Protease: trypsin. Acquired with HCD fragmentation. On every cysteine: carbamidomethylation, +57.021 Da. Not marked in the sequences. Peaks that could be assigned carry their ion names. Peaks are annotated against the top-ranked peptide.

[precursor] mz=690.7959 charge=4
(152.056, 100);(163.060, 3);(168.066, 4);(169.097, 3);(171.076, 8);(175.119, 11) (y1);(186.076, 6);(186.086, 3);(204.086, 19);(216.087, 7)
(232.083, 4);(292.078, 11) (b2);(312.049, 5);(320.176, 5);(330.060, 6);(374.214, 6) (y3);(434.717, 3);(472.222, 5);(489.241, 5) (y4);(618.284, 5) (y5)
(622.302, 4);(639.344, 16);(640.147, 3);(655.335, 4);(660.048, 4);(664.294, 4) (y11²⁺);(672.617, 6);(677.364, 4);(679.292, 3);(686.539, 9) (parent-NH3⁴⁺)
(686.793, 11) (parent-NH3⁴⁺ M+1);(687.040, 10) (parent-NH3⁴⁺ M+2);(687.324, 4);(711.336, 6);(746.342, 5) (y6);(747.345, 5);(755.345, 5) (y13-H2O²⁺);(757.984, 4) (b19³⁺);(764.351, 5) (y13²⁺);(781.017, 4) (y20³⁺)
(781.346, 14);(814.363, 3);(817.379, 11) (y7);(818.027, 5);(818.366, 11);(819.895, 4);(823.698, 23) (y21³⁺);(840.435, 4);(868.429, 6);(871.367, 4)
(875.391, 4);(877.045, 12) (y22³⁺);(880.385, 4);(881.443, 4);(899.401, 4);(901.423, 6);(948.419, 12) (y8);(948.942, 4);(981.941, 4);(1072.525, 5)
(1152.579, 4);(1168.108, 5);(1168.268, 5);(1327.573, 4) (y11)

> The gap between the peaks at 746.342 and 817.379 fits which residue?
A gap of 71.037 fits alanine (A), residue mass 71.037.

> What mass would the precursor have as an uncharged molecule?
The calculation (m/z − 1.00728) × 4 returns 2759.154 Da.

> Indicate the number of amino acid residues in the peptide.
23 residues long.

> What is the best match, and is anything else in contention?
MCQGNRDENQSINHQMAQEDAQR
Reliability: very strong

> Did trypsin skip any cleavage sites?
1, after R6.